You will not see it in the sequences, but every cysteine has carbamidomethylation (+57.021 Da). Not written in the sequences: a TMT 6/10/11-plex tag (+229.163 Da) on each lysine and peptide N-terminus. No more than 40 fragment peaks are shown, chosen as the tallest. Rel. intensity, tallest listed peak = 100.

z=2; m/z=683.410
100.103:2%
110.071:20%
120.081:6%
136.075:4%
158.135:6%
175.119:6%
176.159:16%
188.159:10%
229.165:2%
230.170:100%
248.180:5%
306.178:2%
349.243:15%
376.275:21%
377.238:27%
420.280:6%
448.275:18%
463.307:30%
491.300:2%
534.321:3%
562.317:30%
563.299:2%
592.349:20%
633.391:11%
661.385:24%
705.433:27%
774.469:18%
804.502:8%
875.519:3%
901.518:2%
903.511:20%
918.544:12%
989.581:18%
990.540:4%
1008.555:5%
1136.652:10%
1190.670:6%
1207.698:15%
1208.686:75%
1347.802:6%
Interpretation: FANVLESK
Confidence in the match: very high, 99%
Formula: C57[13C]8H106N12[15N]2O17
Theoretical neutral mass: 1364.8069 Da
Cleavages seen: 7 of 7
Protein: acetate--CoA ligase (NEMVEDRAFT_v1g184779, A7S2B4)
Observed mass: 1364.805 Da
Residues the ladder does not order: none
Labelled peaks:
Imm-F	120.08
tag ion	230.17
a1	349.24
y1	376.28
b1	377.24
a2	420.28
b2	448.28
y2	463.31
a3	534.32
b3	562.32
y3	592.35
a4	633.39
b4	661.39
y4	705.43
b5	774.47
y5	804.50
a6	875.52
y6-17	901.52
b6	903.51
y6	918.54
y7	989.58
b7	990.54

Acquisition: This one is from Nematostella vectensis. Recorded for this sample: material: decellularized mesoglea (extracellular matrix). Protein cleavage by trypsin. Instrument of acquisition: Q Exactive.